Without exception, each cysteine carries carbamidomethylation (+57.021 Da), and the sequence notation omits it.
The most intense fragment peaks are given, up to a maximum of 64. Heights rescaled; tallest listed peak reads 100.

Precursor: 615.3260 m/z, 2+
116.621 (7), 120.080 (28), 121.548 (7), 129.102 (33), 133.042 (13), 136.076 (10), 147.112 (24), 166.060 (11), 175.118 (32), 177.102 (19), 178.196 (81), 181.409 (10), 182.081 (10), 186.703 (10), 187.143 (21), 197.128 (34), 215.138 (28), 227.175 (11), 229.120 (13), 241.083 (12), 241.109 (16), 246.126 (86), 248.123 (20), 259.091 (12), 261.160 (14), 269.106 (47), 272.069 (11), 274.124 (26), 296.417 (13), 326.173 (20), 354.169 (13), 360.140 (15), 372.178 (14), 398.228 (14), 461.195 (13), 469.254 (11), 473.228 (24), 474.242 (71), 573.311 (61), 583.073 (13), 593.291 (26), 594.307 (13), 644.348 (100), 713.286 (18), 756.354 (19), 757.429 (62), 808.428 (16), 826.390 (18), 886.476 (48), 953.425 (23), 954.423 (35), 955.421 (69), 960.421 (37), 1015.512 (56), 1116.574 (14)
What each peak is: 644.348 (y6), 474.242 (y4), 757.429 (y7), 573.311 (y5), 1015.512 (y9), 886.476 (y8), 197.128 (b2-H2O), 175.118 (y1), 215.138 (b2), 473.228 (b4), 187.143 (a2), 326.173 (b3-H2O), 360.140 (internal-TEE), 1116.574 (y10), 372.178 (internal-EEL)
Hits:
#1 LTEELAVANNR (confidence 99%)
Molecular formula: C51H88N16O19 | Theoretical neutral mass: 1228.6412 Da | Mass error: -3.0 ppm | Share of listed intensity explained: 40% | Taxon: Homo sapiens | Measured neutral mass: 1228.637 Da | Order taken from the database: A8-N10

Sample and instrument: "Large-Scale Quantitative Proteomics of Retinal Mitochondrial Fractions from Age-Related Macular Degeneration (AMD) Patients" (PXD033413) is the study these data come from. The specimen is from Homo sapiens. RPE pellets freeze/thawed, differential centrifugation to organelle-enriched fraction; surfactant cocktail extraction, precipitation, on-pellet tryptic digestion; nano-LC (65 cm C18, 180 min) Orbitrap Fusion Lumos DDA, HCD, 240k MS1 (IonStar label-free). Experimental condition: material: retinal pigment epithelium, organelle-enriched fraction; clinical group: early AMD (Minnesota Grading System stage 2). Proteolysis was carried out with trypsin. Instrument | Orbitrap Fusion Lumos.